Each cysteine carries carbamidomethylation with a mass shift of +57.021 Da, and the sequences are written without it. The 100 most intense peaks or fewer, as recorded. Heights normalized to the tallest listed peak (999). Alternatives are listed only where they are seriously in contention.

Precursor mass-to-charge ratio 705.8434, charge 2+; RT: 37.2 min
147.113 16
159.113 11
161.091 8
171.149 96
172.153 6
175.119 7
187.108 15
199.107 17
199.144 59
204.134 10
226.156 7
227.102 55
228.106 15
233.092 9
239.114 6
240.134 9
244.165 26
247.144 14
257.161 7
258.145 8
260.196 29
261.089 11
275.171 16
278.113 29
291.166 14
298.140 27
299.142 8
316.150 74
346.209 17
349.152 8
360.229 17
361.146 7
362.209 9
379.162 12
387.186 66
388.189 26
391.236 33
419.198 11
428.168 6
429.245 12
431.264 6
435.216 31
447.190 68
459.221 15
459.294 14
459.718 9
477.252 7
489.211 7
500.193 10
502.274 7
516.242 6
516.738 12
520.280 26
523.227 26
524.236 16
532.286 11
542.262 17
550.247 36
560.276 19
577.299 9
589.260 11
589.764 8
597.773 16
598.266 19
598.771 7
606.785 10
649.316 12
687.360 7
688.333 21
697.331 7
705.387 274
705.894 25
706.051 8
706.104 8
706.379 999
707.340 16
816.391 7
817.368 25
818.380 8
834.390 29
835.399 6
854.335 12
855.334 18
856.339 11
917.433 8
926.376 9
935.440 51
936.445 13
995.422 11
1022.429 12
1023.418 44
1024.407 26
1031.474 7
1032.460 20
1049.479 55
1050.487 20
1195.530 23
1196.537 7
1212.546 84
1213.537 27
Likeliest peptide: VVYNTQGVDGSSGK
Confidence: 0.99
Mods: none
Calculated mass: 1409.6787 Da
Mass error: -4.6 ppm
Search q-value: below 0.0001
Protein match: small monomeric GTPase (Rab27b, A0A8C2LIB5)
Protein positions: 51-64
Taxon: Cricetulus griseus
Precursor neutral mass: 1409.672 Da
Matched peaks: y1 (147.113), a2 (171.149), a2 M+1 (172.153), y2-NH3 (187.108), b2 (199.144), y2 (204.134), YN internal (278.113), y3 (291.166), y7-H2O++ (316.150), b3 (362.209), YNT internal (379.162), y5 (435.216), b4-NH3 (459.221), y11-H2O++ (516.242), y11-NH3++ (516.738), y6 (550.247), b5-NH3 (560.276), b5 (577.299), y12-H2O++ (597.773), y12-NH3++ (598.266), y12-NH3++ M+1 (598.771), y12++ (606.785), y7 (649.316), b6-NH3 (688.333), parent-NH3++ (697.331), y9-H2O (816.391), y9-NH3 (817.368), y9 (834.390), y9 M+1 (835.399), y10-H2O (917.433), y10 (935.440), y10 M+1 (936.445), y11-H2O (1031.474), y11-NH3 (1032.460), y11 (1049.479), y11 M+1 (1050.487), y12-NH3 (1195.530), y12-NH3 M+1 (1196.537), y12 (1212.546)

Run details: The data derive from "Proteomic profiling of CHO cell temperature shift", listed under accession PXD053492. Sample organism: Cricetulus griseus. Peptides were generated by digestion with trypsin. Acquisition details: instrument Orbitrap Eclipse, fragmentation HCD.